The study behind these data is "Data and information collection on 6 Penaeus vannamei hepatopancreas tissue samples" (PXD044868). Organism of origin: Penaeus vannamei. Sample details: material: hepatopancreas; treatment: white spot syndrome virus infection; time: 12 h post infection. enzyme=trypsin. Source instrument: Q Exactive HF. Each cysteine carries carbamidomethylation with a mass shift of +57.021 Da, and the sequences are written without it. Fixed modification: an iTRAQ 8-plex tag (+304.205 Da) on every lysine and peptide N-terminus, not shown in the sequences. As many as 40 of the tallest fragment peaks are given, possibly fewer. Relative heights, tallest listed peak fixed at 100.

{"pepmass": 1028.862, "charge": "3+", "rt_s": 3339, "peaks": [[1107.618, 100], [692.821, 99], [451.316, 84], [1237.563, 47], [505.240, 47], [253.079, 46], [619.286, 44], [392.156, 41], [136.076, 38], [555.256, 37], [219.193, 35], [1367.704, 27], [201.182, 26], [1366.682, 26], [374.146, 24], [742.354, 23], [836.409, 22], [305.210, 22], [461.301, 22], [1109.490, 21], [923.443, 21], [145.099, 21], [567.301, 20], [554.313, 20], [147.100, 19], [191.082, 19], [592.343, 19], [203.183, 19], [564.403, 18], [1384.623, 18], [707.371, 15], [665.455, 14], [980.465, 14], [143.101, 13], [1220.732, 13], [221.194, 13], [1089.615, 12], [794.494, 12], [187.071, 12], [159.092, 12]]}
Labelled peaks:
ion	m/z
y7	1107.618
y1	451.316
b9	1237.563
imm(Y)	136.076
b5	836.409
whole tag	305.210
b2	461.301
b8	1109.490
b6	923.443
y7^2	554.313
b3	592.343
y2	564.403
b10	1384.623
b4	707.371
y3	665.455
b7	980.465
y7-H2O	1089.615
y4	794.494
internal-GE	187.071
Peptide candidates:
1) GVMDESGEQFVAYFLPTDETLK [0.99]
Monoisotopic mass: 3083.5623 Da; Cleavages seen: 14 of 21; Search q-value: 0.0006; Order not fixed by the main ion series: G1-V2, V11-L15, P16-D18